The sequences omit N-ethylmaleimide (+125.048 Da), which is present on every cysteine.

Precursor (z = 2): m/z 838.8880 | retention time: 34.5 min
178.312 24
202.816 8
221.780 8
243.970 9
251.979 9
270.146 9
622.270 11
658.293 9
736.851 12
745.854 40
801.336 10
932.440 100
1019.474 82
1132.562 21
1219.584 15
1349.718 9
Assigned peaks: y6 (622.27) | y10 (932.44) | y11 +S (1019.47) | y12 +L (1132.56) | y13 +S (1219.58) | y16++ +PSS (745.85) | b7 (658.29) | y16-H2O++ (736.85)
Possible sequences:
  DAPSSSLSPAAASSASDR | probable, 90%
Modified residues: none
Molecular formula: C66H109N21O30
Mass error: -2.1 ppm
Intensity explained: 77%
Bond coverage: 6 of 17
Residues the ladder does not order: D1-A2, P3-S5, P9-A12, S13-R18

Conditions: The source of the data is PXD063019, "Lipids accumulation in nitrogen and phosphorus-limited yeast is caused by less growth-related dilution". The study's record names Yarrowia lipolytica and Rhodotorula toruloides. Recorded for this sample: strain: IFO0880; material: cells; method: label-free data-dependent acquisition, Orbitrap Fusion Lumos. Proteolytic enzyme: trypsin. The spectra were recorded with HCD fragmentation.